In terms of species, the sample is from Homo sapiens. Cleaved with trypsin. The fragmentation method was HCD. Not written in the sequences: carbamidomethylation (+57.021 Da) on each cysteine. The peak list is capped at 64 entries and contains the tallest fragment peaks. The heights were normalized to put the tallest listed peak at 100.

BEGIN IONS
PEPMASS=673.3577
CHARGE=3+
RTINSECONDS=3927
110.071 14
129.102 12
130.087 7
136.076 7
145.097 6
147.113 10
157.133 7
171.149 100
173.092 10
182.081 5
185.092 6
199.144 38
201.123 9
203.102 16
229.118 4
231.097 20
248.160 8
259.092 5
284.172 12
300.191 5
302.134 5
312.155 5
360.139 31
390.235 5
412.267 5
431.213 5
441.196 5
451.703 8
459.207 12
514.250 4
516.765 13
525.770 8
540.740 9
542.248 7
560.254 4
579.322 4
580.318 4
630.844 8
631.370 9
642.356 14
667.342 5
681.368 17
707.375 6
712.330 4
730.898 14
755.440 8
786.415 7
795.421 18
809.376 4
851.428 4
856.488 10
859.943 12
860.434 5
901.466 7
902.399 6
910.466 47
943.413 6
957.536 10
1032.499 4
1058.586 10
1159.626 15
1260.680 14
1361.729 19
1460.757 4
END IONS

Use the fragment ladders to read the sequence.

The 3+ precursor ion, m/z 673.3577, has neutral mass 2017.051 Da.

y ladder as read from the C-terminus, with water plus a proton (19.018) as the base:
y1 147.113: +128.095 = K
y2 284.172: +137.059 = H
y3 412.267: +128.095 = K
y5 642.356: +230.089 = a gap that could be E + T, or M + V
y6 755.440: +113.084 = L/I
y7 856.488: +101.048 = T
y8 957.536: +101.048 = T
y9 1058.586: +101.050 = T
y10 1159.626: +101.040 = T
y11 1260.680: +101.054 = T
y12 1361.729: +101.049 = T
Subtract the last y ion from the whole peptide (MH+): 656.33 = a gap that this step does not resolve

b series | from N-terminus | start H+ (1.007):
b2 199.144: +198.137 = a mass that would fit V + V
b3 300.191: +101.047 = T

Joining the ladders at b 300.191 and y 1361.729: 357.15 = a gap that this step does not resolve

Combined: {198.137}T{357.15}TTTTTTL{230.089}KHK. These steps give only the mass of each gap. Leu and Ile weigh the same, so both are written L.

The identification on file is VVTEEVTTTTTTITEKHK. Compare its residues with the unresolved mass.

Gap 198.137 -> VV (198.137)
Gap 357.15 -> EEV (357.154)
Gap 230.089 -> TE (230.090)
The whole peptide comes to 2017.058 Da, against 2017.051 measured.

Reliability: firm, 99%
Labelled peaks: 171.149 a(2) | 910.466 y(16) 2+ | 199.144 b(2) | 360.139 int(TEE) | 231.097 int(TE) | 1361.729 y(12) | 795.421 y(14) 2+ | 681.368 y(12) 2+ | 203.102 int(TT) | 1159.626 y(10) | 730.898 y(13) 2+ | 1260.680 y(11) | 110.071 imm(H) | 642.356 y(5) | 859.943 y(15) 2+ | 459.207 int(VTEE) | 284.172 y(2) | 129.102 y(1)-H2O | 1058.586 y(9) | 147.113 y(1) | 957.536 y(8) | 856.488 y(7) | 201.123 int(VT) | 755.440 y(6) | 630.844 y(11) 2+ | 786.415 y(14)-H2O 2+ | 901.466 y(16)-H2O 2+ | 130.087 y(1)-NH3 | 185.092 int(TT-H2O) | 300.191 b(3) | 259.092 int(EE) | 412.267 y(3) | 431.213 int(EVTT) | 229.118 int(EV) | 851.428 y(15)-NH3 2+ | 580.318 y(10) 2+